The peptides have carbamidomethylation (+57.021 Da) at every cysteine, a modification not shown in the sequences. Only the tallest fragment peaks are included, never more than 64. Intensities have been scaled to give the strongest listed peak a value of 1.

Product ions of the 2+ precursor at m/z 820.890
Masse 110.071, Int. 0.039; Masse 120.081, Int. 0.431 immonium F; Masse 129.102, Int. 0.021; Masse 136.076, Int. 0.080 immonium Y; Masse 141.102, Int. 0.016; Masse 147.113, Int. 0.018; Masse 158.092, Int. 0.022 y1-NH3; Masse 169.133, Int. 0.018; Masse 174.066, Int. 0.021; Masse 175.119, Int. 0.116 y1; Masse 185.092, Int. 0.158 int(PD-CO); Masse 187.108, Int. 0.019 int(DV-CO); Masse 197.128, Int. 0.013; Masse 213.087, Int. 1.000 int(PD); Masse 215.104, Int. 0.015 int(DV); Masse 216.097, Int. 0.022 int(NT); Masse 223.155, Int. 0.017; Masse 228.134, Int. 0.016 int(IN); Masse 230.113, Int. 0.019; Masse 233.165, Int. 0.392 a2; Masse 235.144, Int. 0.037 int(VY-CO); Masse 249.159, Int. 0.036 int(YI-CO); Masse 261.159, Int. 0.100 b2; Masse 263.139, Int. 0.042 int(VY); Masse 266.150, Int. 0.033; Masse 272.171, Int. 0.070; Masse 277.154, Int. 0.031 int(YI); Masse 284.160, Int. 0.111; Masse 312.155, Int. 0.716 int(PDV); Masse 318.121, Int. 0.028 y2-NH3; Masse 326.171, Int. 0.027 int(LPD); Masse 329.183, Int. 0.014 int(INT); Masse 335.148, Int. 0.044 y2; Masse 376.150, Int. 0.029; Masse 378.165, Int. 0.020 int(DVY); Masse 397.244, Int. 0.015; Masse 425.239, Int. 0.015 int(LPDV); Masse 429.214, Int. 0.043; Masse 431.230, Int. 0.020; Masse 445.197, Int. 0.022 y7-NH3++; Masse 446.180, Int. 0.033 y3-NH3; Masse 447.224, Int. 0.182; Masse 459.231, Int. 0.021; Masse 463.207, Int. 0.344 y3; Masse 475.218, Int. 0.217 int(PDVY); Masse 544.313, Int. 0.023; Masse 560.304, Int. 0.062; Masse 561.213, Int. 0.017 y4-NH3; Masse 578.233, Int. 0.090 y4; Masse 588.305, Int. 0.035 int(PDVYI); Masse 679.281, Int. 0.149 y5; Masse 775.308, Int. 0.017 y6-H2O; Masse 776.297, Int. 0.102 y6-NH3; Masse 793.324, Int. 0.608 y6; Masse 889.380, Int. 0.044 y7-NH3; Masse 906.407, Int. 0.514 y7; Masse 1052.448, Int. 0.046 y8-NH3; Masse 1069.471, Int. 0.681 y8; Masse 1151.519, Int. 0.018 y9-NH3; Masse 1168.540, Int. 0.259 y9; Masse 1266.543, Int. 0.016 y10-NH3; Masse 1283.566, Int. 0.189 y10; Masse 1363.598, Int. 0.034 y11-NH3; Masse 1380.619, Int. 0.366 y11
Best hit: FLPDVYINTDQCR [50%] or FIPDVYINTDQCR [50%]

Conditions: Species listed for the study: Spodoptera frugiperda and Trichoplusia ni. The sample: strain: Sf21; material: cells; extract: tryptic peptides, high pH reversed-phase prefractionated; method: MaxQuant Andromeda peak list, HCD FTMS. Peptides were produced with trypsin as the protease. Where isotope peaks gave a fragment's charge, it was converted to its singly charged m/z.